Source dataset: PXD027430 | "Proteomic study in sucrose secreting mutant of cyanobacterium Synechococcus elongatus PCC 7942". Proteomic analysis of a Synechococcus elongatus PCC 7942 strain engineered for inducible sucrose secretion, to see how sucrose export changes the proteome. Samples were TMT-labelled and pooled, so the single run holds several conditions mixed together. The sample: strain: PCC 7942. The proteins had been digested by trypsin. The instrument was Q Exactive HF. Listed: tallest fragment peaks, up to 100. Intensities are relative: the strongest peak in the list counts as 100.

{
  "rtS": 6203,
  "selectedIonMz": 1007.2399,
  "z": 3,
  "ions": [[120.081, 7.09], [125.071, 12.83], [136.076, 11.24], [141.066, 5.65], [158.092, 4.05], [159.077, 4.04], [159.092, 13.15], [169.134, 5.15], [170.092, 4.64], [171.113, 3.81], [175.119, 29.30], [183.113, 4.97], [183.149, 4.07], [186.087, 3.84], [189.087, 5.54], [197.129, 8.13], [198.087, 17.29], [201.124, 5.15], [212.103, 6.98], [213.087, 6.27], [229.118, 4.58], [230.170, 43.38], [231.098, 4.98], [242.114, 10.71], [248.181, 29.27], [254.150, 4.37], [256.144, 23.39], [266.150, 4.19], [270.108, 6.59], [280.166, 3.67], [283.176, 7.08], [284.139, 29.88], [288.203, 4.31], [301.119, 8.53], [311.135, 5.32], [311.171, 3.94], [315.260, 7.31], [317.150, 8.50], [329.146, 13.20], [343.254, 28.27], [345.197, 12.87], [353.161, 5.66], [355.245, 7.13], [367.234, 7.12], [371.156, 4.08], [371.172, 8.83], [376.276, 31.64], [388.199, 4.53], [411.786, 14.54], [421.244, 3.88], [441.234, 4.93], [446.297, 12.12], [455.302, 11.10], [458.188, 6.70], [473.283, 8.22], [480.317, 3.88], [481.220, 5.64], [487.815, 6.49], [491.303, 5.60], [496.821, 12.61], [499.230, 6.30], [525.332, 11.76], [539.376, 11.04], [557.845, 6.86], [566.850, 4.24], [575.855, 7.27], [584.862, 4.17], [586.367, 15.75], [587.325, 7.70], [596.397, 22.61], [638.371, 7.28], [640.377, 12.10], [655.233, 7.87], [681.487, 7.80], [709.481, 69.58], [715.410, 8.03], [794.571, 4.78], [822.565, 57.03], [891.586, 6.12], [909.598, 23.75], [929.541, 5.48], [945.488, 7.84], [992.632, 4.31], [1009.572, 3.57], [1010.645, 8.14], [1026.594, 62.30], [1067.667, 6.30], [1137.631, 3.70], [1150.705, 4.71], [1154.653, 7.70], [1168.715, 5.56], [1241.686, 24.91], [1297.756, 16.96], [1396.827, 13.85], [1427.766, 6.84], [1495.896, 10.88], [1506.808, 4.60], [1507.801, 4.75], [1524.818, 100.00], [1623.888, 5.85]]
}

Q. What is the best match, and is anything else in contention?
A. [TMT6plex]-LPVGLISTGTEVVPWSQPTLELGQIR
Certainty: near certain, 99%

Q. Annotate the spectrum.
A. 175.119: y1 | 288.203: y2 | 473.283: y4 | 586.367: y5 | 715.410: y6 | 929.541: y8 | 1026.594: y9 | 1154.653: y10 | 1241.686: y11 | 1427.766: y12 | 1524.818: y13 | 1623.888: y14 | 343.254: b1 | 539.376: b3 | 596.397: b4 | 709.481: b5 | 822.565: b6 | 909.598: b7 | 1010.645: b8 | 1067.667: b9 | 1168.715: b10 | 1297.756: b11 | 1396.827: b12 | 1495.896: b13 | 158.092: y1-NH3 | 1009.572: y9-NH3 | 1137.631: y10-NH3 | 1506.808: y13-H2O | 1507.801: y13-NH3 | 891.586: b7-H2O | 992.632: b8-H2O | 1150.705: b10-H2O | 315.260: a1 | 681.487: a5 | 794.571: a6 | 141.066: int TG-H2O | 159.077: int TG | 169.134: int PV-CO | 171.113: int GL | 183.113: int IS-H2O | 186.087: int GQ | 189.087: int ST | 197.129: int PV | 201.124: int IS | 213.087: int TE-H2O | 229.118: int EV | 231.098: int TE | 254.150: int PVG | 256.144: int PW-CO | 284.139: int PW | 353.161: int PWS-H2O | 367.234: int PVGL | 371.172: int PWS | 441.234: int PTLE | 480.317: int PVGLI | 499.230: int PWSQ | 159.092: imm(W) | 230.170: cleaved tag